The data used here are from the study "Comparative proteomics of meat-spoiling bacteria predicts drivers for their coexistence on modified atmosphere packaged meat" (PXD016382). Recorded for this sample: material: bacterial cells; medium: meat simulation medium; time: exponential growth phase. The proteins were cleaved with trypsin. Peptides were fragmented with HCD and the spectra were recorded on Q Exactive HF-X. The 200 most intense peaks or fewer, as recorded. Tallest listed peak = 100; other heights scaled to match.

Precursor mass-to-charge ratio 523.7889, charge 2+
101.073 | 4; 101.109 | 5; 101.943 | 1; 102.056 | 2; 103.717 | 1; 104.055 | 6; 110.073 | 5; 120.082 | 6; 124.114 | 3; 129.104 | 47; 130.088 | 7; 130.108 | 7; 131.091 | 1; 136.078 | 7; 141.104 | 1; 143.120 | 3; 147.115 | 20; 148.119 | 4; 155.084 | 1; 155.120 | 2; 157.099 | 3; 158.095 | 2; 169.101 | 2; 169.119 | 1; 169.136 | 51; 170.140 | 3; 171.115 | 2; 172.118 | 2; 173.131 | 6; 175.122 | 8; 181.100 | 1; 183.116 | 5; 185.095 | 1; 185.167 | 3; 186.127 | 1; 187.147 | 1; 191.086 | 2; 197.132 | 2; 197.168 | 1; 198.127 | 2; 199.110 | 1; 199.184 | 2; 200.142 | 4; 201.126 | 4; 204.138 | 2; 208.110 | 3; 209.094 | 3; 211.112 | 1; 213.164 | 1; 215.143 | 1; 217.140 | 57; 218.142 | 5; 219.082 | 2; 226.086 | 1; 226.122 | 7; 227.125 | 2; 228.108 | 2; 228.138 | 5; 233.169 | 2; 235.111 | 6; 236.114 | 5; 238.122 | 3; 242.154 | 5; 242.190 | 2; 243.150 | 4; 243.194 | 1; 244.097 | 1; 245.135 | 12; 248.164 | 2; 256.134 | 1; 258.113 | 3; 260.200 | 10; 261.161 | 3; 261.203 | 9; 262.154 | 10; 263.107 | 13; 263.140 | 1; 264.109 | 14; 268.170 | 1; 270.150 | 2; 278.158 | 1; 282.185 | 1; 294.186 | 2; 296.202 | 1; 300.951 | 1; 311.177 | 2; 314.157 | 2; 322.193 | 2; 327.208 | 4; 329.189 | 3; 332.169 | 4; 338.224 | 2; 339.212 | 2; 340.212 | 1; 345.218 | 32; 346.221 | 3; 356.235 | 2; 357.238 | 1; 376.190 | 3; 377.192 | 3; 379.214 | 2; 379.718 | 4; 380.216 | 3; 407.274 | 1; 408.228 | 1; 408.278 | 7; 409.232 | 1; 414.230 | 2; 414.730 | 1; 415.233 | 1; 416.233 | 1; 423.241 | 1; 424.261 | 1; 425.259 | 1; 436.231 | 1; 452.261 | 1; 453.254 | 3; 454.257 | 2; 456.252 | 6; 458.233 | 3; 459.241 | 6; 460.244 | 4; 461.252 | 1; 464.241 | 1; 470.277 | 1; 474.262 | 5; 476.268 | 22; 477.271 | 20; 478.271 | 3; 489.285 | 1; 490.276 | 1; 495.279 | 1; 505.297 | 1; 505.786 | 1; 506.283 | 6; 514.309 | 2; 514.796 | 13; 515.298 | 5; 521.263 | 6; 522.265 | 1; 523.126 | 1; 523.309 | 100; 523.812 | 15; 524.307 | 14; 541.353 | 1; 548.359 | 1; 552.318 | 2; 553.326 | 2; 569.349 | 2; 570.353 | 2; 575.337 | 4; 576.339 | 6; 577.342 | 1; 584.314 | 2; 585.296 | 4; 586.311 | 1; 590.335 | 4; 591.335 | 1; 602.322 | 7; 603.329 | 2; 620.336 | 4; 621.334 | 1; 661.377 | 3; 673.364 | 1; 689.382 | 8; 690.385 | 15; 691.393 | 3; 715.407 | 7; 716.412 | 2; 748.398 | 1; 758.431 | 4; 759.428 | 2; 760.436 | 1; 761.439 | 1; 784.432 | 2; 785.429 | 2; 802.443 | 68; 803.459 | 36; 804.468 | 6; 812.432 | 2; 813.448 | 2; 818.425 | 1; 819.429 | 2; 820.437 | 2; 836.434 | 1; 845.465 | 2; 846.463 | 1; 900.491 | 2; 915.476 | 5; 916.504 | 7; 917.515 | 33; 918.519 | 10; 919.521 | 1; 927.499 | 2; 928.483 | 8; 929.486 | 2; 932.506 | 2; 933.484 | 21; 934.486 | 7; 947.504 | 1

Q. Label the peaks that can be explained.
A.
- 147.12: y1
- 248.16: y2
- 345.22: y3
- 474.26: y4
- 602.32: y5
- 715.41: y6
- 802.44: y7
- 933.48: y8
- 245.14: b2
- 332.17: b3
- 129.10: y1-H2O
- 130.09: y1-NH3
- 327.21: y3-H2O
- 456.25: y4-H2O
- 584.31: y5-H2O
- 585.30: y5-NH3
- 784.43: y7-H2O
- 915.48: y8-H2O
- 314.16: b3-H2O
- 217.14: a2
- 311.18: int SLQ-H2O
- 329.19: int SLQ
- 458.23: int SLQE
- 101.07: imm(Q)
- 101.11: imm(K)
- 102.06: imm(E)
- 104.06: imm(M)
- 130.11: y1-H2O 13C
- 131.09: y1-NH3 13C
- 148.12: y1 13C
- 218.14: a2 13C
- 346.22: y3 13C
- 603.33: y5 13C
- 716.41: y6 13C
- 785.43: y7-H2O 13C
- 934.49: y8 13C

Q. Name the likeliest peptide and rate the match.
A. IMSLQEPTK
Estimated confidence: 99%
Runners-up: none close

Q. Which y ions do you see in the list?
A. y1, y2, y3, y4, y5, y6, y7 and y8.

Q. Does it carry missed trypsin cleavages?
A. It has none.